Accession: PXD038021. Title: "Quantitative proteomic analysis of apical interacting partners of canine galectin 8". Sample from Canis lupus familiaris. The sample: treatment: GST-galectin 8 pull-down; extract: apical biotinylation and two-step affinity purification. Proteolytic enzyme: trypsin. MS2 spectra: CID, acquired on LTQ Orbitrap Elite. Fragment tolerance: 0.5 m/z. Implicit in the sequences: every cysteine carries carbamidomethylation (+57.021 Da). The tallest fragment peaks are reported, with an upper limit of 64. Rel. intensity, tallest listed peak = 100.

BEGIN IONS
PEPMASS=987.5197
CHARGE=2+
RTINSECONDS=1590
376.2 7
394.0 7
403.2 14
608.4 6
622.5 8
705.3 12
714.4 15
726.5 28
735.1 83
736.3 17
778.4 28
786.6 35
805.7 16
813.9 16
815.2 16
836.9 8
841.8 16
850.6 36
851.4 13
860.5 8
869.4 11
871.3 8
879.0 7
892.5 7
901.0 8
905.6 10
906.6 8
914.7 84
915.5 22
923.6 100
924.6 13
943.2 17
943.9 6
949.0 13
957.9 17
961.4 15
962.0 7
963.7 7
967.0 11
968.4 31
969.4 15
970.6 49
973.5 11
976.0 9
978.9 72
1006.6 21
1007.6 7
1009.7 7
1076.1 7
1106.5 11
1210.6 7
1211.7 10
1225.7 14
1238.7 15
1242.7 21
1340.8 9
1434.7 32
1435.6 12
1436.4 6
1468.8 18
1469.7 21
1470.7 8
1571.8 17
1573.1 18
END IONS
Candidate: AYLASPEHVNRPVHGAQK
Estimated confidence: near certain, 99%
Alternatives: none found
Mods: none | Monoisotopic mass: 1973.0231 Da | Error: +0.9 ppm | Matched intensity: 51% | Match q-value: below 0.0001 | Observed mass: 1973.025 Da
Matched peaks: 914.7 is b17++, 735.1 is y13++, 978.9 is precursor-H2O++, 850.6 is b16++, 786.6 is b14++, 1434.7 is b13, 968.4 is b9, 778.4 is y14++, 1242.7 is y11, 1006.6 is y9, 1468.8 is y13, 1571.8 is b14, 813.9 is y15++, 1238.7 is b11, 969.4 is b9 iso1, 714.4 is b7-H2O, 403.2 is y4, 1225.7 is y11-NH3, 1435.6 is b13 iso1, 869.4 is b8, 892.5 is y8, 1007.6 is y9 iso1, 1210.6 is a11